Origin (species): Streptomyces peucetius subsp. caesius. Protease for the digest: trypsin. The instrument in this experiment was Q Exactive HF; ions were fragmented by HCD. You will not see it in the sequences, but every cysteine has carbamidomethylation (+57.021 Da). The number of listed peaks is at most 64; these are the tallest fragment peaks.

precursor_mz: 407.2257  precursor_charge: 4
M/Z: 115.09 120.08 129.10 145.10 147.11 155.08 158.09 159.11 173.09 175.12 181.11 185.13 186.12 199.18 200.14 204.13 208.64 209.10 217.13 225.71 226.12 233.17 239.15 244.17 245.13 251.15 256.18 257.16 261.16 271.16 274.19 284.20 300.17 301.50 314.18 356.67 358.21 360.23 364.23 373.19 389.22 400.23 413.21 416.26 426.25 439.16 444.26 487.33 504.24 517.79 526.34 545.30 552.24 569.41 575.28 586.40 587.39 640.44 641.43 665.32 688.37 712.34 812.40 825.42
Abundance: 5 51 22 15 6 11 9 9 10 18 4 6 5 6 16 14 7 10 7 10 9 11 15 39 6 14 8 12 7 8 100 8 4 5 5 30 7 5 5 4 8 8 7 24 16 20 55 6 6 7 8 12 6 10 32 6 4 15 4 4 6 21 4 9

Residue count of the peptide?
It contains 14 residues.

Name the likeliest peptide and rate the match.
VRTSPFLLHADDVR, probability 0.99

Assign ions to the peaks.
{"120.08": "b2-NH3++", "158.09": "y1-NH3+", "175.12": "y1+", "181.11": "int(HA-CO)", "209.10": "int(HA)", "217.13": "int(PF-CO)", "233.17": "int(FL-CO)", "239.15": "b2-NH3+", "245.13": "int(PF)", "251.15": "int(LH)", "256.18": "b2+", "257.16": "y2-NH3+", "261.16": "int(FL)", "271.16": "b5++", "274.19": "y2+", "356.67": "y6++", "358.21": "int(PFL)", "364.23": "int(LLH)", "389.22": "y3+", "413.21": "y7++", "416.26": "a4+", "426.25": "b4-H2O+", "439.16": "int(HADD)", "444.26": "b4+", "504.24": "y4+", "517.79": "b9-NH3++", "575.28": "y5+", "688.37": "b6+", "712.34": "y6+", "825.42": "y7+"}

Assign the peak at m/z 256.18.
Identity of m/z 256.18: b2+ - the first 2 residues (VR), charge 1+.

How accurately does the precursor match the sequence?
Against the calculated m/z of 407.2244, the error is +3.2 ppm.

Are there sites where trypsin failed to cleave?
Missed cleavages: 1; C-terminal to R2.

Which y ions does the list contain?
y1, y2, y3, y4, y5, y6 and y7.